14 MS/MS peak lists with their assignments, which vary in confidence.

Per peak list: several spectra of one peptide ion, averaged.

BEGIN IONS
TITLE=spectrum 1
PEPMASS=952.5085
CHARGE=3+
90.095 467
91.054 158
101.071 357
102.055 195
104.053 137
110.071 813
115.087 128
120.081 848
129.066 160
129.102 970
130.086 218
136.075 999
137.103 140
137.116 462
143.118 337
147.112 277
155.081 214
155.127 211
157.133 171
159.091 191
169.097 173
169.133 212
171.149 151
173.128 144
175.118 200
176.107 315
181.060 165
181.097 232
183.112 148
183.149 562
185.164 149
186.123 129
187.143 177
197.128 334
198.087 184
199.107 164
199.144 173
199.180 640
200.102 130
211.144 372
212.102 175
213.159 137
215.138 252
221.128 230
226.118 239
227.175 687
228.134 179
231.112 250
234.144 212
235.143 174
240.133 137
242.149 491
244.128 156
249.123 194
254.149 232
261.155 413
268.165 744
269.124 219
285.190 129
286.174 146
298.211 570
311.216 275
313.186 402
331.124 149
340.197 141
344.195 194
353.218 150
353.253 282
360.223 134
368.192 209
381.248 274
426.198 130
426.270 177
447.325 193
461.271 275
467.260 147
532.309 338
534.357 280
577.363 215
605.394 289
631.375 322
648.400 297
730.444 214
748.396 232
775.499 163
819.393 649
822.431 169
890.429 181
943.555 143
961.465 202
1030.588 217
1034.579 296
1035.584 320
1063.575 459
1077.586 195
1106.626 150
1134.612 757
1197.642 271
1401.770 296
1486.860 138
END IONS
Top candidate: IIAVNSLDGALTNNEQTASGGVVVATVNK
Certainty: highly likely
Marked peaks: {"147.112": "y1", "261.155": "y2", "360.223": "y3", "461.271": "y4", "532.309": "y5", "631.375": "y6", "730.444": "y7", "943.555": "y10", "1030.588": "y11", "227.175": "b2", "298.211": "b3", "129.102": "y1-H2O", "130.086": "y1-NH3", "244.128": "y2-NH3", "199.180": "a2", "101.071": "imm Q", "102.055": "imm E"}

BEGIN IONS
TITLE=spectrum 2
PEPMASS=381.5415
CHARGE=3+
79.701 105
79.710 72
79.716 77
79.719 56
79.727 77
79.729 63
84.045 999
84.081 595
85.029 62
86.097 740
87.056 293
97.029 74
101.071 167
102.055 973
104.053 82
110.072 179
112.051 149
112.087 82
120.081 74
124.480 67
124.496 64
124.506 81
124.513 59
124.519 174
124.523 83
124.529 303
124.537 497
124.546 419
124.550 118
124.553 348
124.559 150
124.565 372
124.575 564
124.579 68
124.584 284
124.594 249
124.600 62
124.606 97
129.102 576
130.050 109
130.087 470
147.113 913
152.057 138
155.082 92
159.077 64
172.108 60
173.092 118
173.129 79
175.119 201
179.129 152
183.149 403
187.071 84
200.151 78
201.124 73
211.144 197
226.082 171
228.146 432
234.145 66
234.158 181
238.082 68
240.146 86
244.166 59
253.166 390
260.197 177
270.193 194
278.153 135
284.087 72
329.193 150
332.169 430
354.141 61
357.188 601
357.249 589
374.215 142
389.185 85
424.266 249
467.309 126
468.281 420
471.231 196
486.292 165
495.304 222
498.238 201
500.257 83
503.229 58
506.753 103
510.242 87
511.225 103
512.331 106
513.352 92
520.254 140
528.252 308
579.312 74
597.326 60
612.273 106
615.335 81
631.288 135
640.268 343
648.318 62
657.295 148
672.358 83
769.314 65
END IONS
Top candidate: IRPGAQNQMK
Certainty: almost certain
Marked peaks: {"147.113": "y1", "278.153": "y2", "520.254": "y4", "648.318": "y5", "270.193": "b2", "424.266": "b4", "495.304": "b5", "129.102": "y1-H2O", "130.087": "y1-NH3", "389.185": "y3-NH3", "503.229": "y4-NH3", "631.288": "y5-NH3", "506.753": "y9-NH3++", "253.166": "b2-NH3", "175.119": "b3-H2O++", "467.309": "a5", "84.045": "imm Q-NH3", "84.081": "imm K-NH3", "86.097": "imm L/I", "87.056": "imm N", "101.071": "imm Q", "104.053": "imm M", "112.087": "imm R-NH3"}

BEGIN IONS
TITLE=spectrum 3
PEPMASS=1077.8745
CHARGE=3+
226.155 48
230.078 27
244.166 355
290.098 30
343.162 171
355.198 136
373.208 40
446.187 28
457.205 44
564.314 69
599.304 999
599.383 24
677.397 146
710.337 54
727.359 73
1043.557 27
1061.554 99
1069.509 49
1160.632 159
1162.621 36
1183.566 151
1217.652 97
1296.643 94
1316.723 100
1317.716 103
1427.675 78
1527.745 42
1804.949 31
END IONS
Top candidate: IVVHDLPESAVGVSSDVVMLN[Deamidated]DNLQPEEPK
Certainty: more likely than not
Runners-up: IVVHDLPESAVGVSSDVVMLNDN[Deamidated]LQPEEPK, less likely
The site of the modification is ambiguous.
Marked peaks (best match): {"244.166": "y2", "373.208": "y3", "599.304": "y5", "727.359": "y6", "1069.509": "y9", "1527.745": "y13", "564.314": "b5", "677.397": "b6", "1061.554": "b10", "1160.632": "b11", "1217.652": "b12", "1316.723": "b13", "226.155": "y2-H2O", "355.198": "y3-H2O", "710.337": "y6-NH3", "1043.557": "b10-H2O", "230.078": "internal-DN", "290.098": "internal-SSD", "343.162": "internal-DNL", "1317.716": "b13 isotope"}

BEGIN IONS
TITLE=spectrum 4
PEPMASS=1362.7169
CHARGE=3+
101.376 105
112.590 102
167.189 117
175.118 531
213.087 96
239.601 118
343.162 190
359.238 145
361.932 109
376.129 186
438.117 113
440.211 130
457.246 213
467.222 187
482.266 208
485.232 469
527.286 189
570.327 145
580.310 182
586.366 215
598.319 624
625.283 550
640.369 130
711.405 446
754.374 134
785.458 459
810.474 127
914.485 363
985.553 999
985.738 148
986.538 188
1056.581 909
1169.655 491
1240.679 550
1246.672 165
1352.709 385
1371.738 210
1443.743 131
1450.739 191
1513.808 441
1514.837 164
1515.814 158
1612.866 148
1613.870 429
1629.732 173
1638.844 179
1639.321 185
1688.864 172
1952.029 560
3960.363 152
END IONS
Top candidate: IAANGGLIVSC[Carbamidomethyl]QPVPDSPLDKPDIVAAM[Oxidation]ALAAEQAGAVAIR
Certainty: less likely
Runners-up: IAANGGLIVSC[Carbamidomethyl]QP[Oxidation]VPDSPLDKPDIVAAMALAAEQAGAVAIR, less likely; IAANGGLIVSC[Carbamidomethyl]QPVP[Oxidation]DSPLDKPDIVAAMALAAEQAGAVAIR, less likely; IAANGGLIVSC[Carbamidomethyl]QPVPDSPLDKP[Oxidation]DIVAAMALAAEQAGAVAIR, less likely
The site of the modification is ambiguous.
Marked peaks (best match): {"175.118": "y1", "359.238": "y3", "586.366": "y6", "785.458": "y8", "914.485": "y9", "985.553": "y10", "1169.655": "y12", "1240.679": "y13", "1639.321": "y32++", "1688.864": "y33++", "640.369": "y7-NH3", "467.222": "b6-NH3", "580.310": "b7-NH3", "1450.739": "b29-NH3++", "213.087": "internal-PD", "376.129": "internal-SC[Carbamidomethyl]Q", "625.283": "internal-PDSPLD"}

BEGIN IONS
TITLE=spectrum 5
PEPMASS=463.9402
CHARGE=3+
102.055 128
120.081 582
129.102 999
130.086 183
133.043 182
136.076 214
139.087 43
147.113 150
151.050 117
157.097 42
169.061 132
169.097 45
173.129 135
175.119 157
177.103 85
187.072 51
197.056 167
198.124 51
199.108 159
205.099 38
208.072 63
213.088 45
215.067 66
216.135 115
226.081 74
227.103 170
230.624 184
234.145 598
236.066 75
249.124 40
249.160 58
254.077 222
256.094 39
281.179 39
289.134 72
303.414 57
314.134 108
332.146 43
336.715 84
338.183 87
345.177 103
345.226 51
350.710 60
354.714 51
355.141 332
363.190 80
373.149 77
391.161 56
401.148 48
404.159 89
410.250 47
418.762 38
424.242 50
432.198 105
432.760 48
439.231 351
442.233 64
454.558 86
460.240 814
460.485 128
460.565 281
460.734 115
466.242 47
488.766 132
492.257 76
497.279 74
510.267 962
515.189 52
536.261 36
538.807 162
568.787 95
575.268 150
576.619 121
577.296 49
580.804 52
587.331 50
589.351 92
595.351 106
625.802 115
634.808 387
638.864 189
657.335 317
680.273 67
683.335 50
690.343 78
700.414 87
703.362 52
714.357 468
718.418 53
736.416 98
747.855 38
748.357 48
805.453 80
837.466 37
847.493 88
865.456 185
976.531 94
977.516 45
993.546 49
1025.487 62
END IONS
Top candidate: ISLGTLSGKTKER
Certainty: highly likely
Marked peaks: {"175.119": "y1", "718.418": "y6", "805.453": "y7", "538.807": "y10++", "595.351": "y11++", "638.864": "y12++", "700.414": "y6-H2O", "350.710": "y6-H2O++", "173.129": "a2", "102.055": "imm E"}

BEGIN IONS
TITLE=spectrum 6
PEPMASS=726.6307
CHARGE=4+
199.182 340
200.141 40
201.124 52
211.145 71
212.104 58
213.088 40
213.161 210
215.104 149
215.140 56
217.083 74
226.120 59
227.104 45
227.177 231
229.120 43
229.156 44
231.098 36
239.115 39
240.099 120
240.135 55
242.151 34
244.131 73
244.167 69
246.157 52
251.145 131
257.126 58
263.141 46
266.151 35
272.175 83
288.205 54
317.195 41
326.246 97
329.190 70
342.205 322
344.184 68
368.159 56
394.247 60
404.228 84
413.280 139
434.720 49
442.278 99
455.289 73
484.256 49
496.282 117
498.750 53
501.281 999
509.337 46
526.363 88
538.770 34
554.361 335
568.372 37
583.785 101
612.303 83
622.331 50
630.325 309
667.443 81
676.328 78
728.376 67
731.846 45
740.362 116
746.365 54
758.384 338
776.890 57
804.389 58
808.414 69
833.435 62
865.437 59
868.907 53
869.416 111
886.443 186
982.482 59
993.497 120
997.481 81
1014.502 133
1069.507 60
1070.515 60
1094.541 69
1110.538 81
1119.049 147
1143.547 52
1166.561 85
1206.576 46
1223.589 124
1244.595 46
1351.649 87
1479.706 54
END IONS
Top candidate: ILDVLIPPAKNNWGQTEQQQEPSAAR
Certainty: almost certain
Marked peaks: {"246.157": "y2", "317.195": "y3", "404.228": "y4", "501.281": "y5", "251.145": "y5++", "630.325": "y6", "758.384": "y7", "886.443": "y8", "1014.502": "y9", "1143.547": "y10", "1244.595": "y11", "1070.515": "y19++", "1119.049": "y20++", "746.365": "y20+++", "227.177": "b2", "342.205": "b3", "554.361": "b5", "667.443": "b6", "484.256": "y5-NH3", "869.416": "y8-NH3", "434.720": "y8-H2O++", "997.481": "y9-NH3", "498.750": "y9-H2O++", "1110.538": "y20-NH3++", "199.182": "a2", "526.363": "a5", "200.141": "internal-AK", "201.124": "internal-LD-CO", "211.145": "internal-IP", "213.088": "internal-TE-H2O", "213.161": "internal-VL", "215.104": "internal-DV", "227.104": "internal-EP", "229.120": "internal-LD", "231.098": "internal-TE", "257.126": "internal-QQ", "266.151": "internal-PPA", "326.246": "internal-VLI", "394.247": "internal-PPAK", "622.331": "internal-PPAKNN"}

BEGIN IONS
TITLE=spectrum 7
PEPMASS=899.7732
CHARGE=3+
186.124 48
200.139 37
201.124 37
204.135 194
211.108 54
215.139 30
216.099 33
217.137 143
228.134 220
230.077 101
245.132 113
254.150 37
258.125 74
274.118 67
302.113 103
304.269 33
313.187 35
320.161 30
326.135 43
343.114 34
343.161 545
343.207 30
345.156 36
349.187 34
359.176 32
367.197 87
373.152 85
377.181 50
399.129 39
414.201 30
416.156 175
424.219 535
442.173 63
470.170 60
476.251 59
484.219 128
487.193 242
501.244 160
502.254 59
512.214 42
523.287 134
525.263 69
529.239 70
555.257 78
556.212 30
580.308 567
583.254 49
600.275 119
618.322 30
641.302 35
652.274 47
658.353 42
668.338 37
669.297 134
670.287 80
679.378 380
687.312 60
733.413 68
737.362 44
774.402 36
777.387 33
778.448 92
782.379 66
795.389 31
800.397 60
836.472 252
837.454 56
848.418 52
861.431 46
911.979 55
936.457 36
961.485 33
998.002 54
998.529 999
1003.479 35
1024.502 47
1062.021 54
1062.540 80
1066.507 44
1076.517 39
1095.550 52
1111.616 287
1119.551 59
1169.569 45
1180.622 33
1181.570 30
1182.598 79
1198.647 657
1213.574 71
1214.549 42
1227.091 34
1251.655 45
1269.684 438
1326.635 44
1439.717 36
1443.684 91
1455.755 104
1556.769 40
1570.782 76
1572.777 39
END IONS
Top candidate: IMNTN[Deamidated]GAGDGALAALLHDITANSYHR
Certainty: highly likely
Marked peaks: {"961.485": "y8", "1076.517": "y9", "1213.574": "y10", "1326.635": "y11", "1439.717": "y12", "911.979": "y17++", "998.002": "y19++", "1062.021": "y21++", "1119.551": "y22++", "1227.091": "y24++", "245.132": "b2", "359.176": "b3", "1024.502": "y20-H2O++", "217.137": "a2", "1062.540": "y21++ isotope"}

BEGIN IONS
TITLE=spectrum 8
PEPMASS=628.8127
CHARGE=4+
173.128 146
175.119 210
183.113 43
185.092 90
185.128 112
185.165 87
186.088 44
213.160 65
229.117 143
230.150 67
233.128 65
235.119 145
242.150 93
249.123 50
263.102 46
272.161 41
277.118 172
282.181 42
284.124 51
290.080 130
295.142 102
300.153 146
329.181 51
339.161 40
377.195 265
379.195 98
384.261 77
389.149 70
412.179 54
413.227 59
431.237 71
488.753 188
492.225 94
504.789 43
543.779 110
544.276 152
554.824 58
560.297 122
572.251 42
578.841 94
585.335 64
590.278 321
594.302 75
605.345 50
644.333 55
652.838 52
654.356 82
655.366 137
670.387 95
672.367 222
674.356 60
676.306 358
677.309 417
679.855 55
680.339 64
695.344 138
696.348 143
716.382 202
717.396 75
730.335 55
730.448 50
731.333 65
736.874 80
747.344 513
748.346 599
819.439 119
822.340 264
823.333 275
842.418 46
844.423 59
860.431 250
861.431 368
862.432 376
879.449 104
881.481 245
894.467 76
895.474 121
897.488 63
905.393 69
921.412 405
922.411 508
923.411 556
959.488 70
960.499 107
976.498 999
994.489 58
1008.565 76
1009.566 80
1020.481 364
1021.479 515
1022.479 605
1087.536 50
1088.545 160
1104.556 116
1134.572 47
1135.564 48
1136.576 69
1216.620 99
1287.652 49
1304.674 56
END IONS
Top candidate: KAAISN[Deamidated]SFC[Carbamidomethyl]EVSLQPYGVFTHR
Certainty: highly likely
Marked peaks: {"175.119": "y1", "413.227": "y3", "560.297": "y4", "716.382": "y6", "879.449": "y7", "976.498": "y8", "488.753": "y8++", "1104.556": "y9", "1304.674": "y11", "652.838": "y11++", "1021.479": "y17++", "384.261": "b4", "861.431": "y7-H2O", "862.432": "y7-NH3", "959.488": "y8-NH3", "1087.536": "y9-NH3", "543.779": "y9-H2O++", "544.276": "y9-NH3++", "1287.652": "y11-NH3", "644.333": "y11-NH3++", "183.113": "b2-NH3", "272.161": "internal-AIS", "329.181": "internal-SLQ", "389.149": "internal-C[Carbamidomethyl]EV", "717.396": "y6 isotope"}

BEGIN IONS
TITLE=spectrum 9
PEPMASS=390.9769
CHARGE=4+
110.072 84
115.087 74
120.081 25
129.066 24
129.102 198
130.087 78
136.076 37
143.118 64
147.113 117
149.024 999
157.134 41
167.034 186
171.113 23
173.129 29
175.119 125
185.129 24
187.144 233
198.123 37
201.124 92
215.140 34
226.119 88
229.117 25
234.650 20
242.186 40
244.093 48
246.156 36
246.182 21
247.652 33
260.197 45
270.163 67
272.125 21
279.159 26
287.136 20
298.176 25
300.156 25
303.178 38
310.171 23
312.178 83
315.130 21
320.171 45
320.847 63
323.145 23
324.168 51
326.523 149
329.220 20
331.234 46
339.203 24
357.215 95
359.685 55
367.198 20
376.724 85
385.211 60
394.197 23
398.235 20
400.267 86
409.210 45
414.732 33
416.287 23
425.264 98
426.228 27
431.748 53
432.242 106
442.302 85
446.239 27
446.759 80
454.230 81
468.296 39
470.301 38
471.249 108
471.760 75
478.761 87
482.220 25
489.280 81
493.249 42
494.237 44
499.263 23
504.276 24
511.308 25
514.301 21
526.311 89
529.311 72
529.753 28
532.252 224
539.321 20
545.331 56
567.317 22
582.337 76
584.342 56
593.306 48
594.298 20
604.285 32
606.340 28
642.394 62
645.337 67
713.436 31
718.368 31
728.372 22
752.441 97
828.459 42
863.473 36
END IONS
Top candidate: IKDINPQGINHALK
Certainty: almost certain
Marked peaks: {"147.113": "y1", "260.197": "y2", "331.234": "y3", "468.296": "y4", "234.650": "y4++", "582.337": "y5", "752.441": "y7", "376.724": "y7++", "489.280": "y9++", "326.523": "y9+++", "242.186": "b2", "357.215": "b3", "470.301": "b4", "584.342": "b5", "129.102": "y1-H2O", "130.087": "y1-NH3", "863.473": "y8-NH3", "432.242": "y8-NH3++", "339.203": "b3-H2O", "567.317": "b5-NH3", "329.220": "a3", "442.302": "a4", "323.145": "internal-NHA", "471.249": "internal-KDIN", "110.072": "imm H"}

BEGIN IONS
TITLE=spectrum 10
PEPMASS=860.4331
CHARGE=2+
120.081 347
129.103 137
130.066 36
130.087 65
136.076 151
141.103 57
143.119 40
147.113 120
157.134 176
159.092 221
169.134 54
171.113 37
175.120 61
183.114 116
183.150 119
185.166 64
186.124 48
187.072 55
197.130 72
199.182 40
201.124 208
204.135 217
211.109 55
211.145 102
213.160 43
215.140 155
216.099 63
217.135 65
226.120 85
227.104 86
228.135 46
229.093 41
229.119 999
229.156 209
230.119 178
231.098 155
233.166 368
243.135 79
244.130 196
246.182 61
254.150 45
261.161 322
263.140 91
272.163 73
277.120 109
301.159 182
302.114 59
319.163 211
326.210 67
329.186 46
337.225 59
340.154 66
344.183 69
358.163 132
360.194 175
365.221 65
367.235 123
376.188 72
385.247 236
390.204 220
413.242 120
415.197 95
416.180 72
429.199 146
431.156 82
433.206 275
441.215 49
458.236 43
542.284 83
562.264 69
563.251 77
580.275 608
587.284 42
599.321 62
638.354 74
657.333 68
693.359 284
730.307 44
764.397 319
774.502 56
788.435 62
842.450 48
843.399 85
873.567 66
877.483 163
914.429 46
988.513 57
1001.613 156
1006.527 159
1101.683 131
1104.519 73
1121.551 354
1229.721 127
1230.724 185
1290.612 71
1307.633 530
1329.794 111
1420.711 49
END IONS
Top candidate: IDAIWDELAIFNN[Deamidated]GK
Certainty: almost certain
Marked peaks: {"147.113": "y1", "204.135": "y2", "319.163": "y3", "433.206": "y4", "580.275": "y5", "693.359": "y6", "764.397": "y7", "877.483": "y8", "1006.527": "y9", "1121.551": "y10", "1307.633": "y11", "1420.711": "y12", "229.119": "b2", "413.242": "b4", "599.321": "b5", "843.399": "b7", "129.103": "y1-H2O", "130.087": "y1-NH3", "186.124": "y2-H2O", "415.197": "y4-H2O", "416.180": "y4-NH3", "563.251": "y5-NH3", "988.513": "y9-H2O", "1104.519": "y10-NH3", "1290.612": "y11-NH3", "211.109": "b2-H2O", "201.124": "a2", "272.163": "a3", "385.247": "a4", "187.072": "internal-DA", "215.140": "internal-EL-CO", "233.166": "internal-IF-CO", "243.135": "internal-EL", "261.161": "internal-IF", "302.114": "internal-WD", "340.154": "internal-DEL-H2O", "358.163": "internal-DEL", "429.199": "internal-DELA", "431.156": "internal-WDE", "120.081": "imm F", "159.092": "imm W", "230.119": "b2 isotope"}

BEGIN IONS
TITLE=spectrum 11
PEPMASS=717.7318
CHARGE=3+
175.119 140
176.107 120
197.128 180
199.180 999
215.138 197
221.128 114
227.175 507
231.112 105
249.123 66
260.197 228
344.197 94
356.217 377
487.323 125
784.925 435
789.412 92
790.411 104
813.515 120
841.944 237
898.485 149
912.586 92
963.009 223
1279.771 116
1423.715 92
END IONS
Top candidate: IIEINPEEGWVRVEAGVIK
Certainty: highly likely
Marked peaks: {"260.197": "y2", "487.323": "y5", "784.925": "y14++", "841.944": "y15++", "898.485": "y16++", "963.009": "y17++", "227.175": "b2", "356.217": "b3", "199.180": "a2"}

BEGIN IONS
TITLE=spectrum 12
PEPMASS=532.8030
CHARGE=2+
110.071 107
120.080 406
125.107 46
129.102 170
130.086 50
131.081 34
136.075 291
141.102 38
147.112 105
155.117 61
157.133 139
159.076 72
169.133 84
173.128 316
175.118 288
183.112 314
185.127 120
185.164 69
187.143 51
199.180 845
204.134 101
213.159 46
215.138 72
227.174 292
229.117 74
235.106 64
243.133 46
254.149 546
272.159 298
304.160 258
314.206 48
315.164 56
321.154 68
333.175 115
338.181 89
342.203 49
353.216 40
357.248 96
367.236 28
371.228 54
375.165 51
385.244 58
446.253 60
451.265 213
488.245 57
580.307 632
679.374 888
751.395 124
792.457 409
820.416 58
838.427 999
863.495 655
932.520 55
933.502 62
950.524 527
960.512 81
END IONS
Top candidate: ILSAFSLEGK
Certainty: almost certain
Marked peaks: {"147.112": "y1", "204.134": "y2", "333.175": "y3", "751.395": "y7", "838.427": "y8", "227.174": "b2", "314.206": "b3", "385.244": "b4", "129.102": "y1-H2O", "130.086": "y1-NH3", "315.164": "y3-H2O", "820.416": "y8-H2O", "933.502": "y9-H2O", "367.236": "b4-H2O", "199.180": "a2", "357.248": "a4", "254.149": "internal-LSA-H2O", "272.159": "internal-LSA", "120.080": "imm F"}

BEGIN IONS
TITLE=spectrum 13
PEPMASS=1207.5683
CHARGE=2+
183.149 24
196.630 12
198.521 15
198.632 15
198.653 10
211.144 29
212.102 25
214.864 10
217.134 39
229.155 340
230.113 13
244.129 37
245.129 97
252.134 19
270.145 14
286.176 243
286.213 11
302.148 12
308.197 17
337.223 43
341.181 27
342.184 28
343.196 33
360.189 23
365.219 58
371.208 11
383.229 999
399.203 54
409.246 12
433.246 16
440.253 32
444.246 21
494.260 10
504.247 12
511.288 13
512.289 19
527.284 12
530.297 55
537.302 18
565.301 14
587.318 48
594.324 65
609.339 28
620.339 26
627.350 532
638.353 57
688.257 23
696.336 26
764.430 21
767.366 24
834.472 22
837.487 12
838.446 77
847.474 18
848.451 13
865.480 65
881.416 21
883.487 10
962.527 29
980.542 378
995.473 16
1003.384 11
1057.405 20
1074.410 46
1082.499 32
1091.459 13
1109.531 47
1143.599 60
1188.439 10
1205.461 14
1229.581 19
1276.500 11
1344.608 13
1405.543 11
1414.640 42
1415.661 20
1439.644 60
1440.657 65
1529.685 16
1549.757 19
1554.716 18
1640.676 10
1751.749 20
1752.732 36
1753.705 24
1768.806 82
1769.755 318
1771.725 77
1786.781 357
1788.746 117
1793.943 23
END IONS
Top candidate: IATVN[Deamidated]KQEDANFSNNAMAEAFK
Certainty: almost certain
Marked peaks: {"365.219": "y3", "494.260": "y4", "565.301": "y5", "696.336": "y6", "767.366": "y7", "881.416": "y8", "995.473": "y9", "1082.499": "y10", "1229.581": "y11", "1414.640": "y13", "1529.685": "y14", "1786.781": "y16", "286.176": "b3", "1640.676": "y15-H2O", "1768.806": "y16-H2O", "1769.755": "y16-NH3", "343.196": "internal-VN[Deamidated]K", "444.246": "internal-TVN[Deamidated]K", "1415.661": "y13 isotope"}

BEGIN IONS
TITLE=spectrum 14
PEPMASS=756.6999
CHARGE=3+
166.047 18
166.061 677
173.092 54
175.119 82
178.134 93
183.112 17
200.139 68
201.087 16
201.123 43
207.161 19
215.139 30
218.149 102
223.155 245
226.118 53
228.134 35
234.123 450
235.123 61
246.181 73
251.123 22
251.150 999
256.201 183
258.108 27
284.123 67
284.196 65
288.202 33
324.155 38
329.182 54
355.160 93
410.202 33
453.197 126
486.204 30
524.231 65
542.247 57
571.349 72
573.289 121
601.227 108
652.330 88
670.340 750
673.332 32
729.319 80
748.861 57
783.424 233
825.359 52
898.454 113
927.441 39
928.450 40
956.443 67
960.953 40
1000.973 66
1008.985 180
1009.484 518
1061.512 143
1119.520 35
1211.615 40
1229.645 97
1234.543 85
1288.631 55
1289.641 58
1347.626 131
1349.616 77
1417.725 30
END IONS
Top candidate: IHPGEAMDKN[Deamidated]LYDLPPEEAK
Certainty: almost certain
Marked peaks: {"218.149": "y2", "573.289": "y5", "670.340": "y6", "783.424": "y7", "898.454": "y8", "1061.512": "y9", "1289.641": "y11", "1417.725": "y12", "960.953": "y17++", "1009.484": "y18++", "251.150": "b2", "200.139": "y2-H2O", "201.123": "y2-NH3", "329.182": "y3-H2O", "652.330": "y6-H2O", "1000.973": "y18-NH3++", "223.155": "a2", "173.092": "internal-EA-CO", "201.087": "internal-EA", "235.123": "internal-HP", "258.108": "internal-GEA", "284.123": "internal-PGE", "324.155": "internal-PPE", "355.160": "internal-PGEA", "453.197": "internal-PPEE", "486.204": "internal-PGEAM", "524.231": "internal-PPEEA", "601.227": "internal-PGEAMD"}

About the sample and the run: Sample source (organism): Escherichia coli. MS/MS fragmentation: HCD.